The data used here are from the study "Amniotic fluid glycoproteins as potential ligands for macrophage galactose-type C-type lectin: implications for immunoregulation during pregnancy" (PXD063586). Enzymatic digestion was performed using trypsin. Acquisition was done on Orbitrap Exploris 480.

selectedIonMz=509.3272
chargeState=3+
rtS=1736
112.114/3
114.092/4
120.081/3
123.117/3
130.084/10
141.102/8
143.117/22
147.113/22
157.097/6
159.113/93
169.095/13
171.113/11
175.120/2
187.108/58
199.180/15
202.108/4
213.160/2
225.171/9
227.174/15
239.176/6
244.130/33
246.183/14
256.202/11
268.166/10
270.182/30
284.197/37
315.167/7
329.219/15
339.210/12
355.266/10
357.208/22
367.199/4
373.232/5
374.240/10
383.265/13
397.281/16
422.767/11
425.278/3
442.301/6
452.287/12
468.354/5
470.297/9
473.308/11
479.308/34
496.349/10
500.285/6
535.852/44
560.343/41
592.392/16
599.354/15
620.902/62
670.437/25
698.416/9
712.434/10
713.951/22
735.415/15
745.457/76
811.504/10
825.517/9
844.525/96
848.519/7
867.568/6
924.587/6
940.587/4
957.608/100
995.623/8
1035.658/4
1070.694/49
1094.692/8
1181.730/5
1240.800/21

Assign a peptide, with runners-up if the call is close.
VSVGLLLVK[Carbamidomethyl]SVQVK
Certainty: highly likely

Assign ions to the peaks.
y1-NH3 at 130.084; internal GL-CO at 143.117; y1 at 147.113; internal VG at 157.097; a2 at 159.113; b2-H2O at 169.095; internal GL at 171.113; b2 at 187.108; internal LL-CO at 199.180; internal LV at 213.160; internal LL at 227.174; internal SVG at 244.130; y2 at 246.183; b3-H2O at 268.166; internal VGL at 270.182; internal GLL at 284.197; internal SVQ at 315.167; y6++ at 373.232; y3 at 374.240; internal VGLL at 383.265; internal GLLL at 397.281; y7++ at 422.767; y4 at 473.308; y8++ at 479.308; internal K[Carbamidomethyl]SVQ at 500.285; y9++ at 535.852; y5 at 560.343; y10++ at 592.392; y11++ at 620.902; y12++ at 670.437; y13++ at 713.951; y6 at 745.457; y7 at 844.525; y8-NH3 at 940.587; y8 at 957.608; b10-H2O at 1035.658; y9 at 1070.694; y11 at 1240.800

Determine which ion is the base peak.
The identity of the m/z 957.608 peak is y8: the last 8 residues (LVKSVQVK), charge 1+.